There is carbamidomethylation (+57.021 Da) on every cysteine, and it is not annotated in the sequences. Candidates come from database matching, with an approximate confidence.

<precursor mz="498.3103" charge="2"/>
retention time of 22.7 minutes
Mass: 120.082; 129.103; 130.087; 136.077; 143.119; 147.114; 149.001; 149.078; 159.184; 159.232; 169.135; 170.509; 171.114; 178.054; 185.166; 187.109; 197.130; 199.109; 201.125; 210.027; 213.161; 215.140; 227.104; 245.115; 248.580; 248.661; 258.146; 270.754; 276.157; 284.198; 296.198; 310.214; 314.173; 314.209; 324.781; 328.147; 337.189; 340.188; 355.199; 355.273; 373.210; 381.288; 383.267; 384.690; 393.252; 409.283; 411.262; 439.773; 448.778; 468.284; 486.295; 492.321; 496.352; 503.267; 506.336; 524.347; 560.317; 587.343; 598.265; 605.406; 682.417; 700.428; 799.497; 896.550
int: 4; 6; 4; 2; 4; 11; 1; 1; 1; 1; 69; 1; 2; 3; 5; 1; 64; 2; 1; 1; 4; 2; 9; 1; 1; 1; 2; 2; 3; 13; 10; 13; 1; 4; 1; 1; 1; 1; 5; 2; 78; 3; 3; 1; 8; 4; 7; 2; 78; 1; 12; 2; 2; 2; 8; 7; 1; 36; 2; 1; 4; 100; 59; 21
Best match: VPVITLPEK
Match confidence: confident
Modifications: none | Calculated mass: 994.6063 Da | Share of listed intensity explained: 89% | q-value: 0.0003 | Protein's organism: Kuenenia stuttgartiensis | Precursor neutral mass: 994.606 Da | Specificity: one end was not made by the enzyme | Order not shown by the fragments: none
Peak labels: y1-H2O (129.103) | y1-NH3 (130.087) | y1 (147.114) | a2 (169.135) | internal-VI-CO (185.166) | b2 (197.130) | internal-PE-CO (199.109) | internal-VI (213.161) | internal-IT (215.140) | internal-PE (227.104) | y2-H2O (258.146) | y2 (276.157) | b3 (296.198) | internal-PVI (310.214) | internal-VIT (314.209) | internal-LPE (340.188) | y3-H2O (355.199) | y3 (373.210) | a4 (381.288) | b4 (409.283) | internal-PVIT (411.262) | y8-H2O^2 (439.773) | y8^2 (448.778) | y4-H2O (468.284) | y4 (486.295) | b5-H2O (492.321) | internal-PVITL (524.347) | y5 (587.343) | b6-H2O (605.406) | y6-H2O (682.417) | y6 (700.428) | y7 (799.497) | y8 (896.550)

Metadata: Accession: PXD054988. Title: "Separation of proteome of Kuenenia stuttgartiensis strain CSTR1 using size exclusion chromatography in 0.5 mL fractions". Material from Candidatus Kuenenia stuttgartensis was analysed. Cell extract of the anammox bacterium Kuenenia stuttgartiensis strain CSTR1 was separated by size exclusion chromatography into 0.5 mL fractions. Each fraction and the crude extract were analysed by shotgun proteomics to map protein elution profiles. Conditions of this sample: run type: fraction series; strain: CSTR1; material: cell extract; extract: size exclusion fraction F17 (0.5 mL); fraction: F17. The proteins were cleaved with trypsin. MS/MS on Orbitrap Fusion, fragmentation by HCD.